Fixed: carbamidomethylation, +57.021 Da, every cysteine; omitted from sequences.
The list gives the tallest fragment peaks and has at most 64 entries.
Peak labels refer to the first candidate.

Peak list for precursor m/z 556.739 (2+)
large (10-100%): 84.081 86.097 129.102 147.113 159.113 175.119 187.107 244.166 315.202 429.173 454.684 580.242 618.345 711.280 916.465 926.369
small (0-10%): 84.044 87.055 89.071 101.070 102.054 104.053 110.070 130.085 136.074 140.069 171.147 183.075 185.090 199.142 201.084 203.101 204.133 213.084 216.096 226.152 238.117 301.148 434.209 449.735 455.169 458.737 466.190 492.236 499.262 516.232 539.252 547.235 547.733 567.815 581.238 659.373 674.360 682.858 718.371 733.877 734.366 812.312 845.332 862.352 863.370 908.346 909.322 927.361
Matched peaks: 147.113: y1; 204.133: y2; 466.190: y4; 580.242: y5; 711.280: y6; 812.312: y7; 926.369: y8; 187.107: b2; 301.148: b3; 129.102: y1-H2O; 130.085: y1-NH3; 908.346: y8-H2O; 454.684: y8-H2O 2+; 455.169: y8-NH3 2+; 159.113: a2; 547.733: p-H2O 2+; 84.081: immonium K-NH3; 87.055: immonium N; 104.053: immonium M
Interpretation: SVNTMNM(ox)DGK [0.99]
Modifications: oxidation on M7; Formula: C42H73N13O18S2; Calculated mass: 1111.4638 Da; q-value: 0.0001

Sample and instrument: Peptides were generated by digestion with trypsin.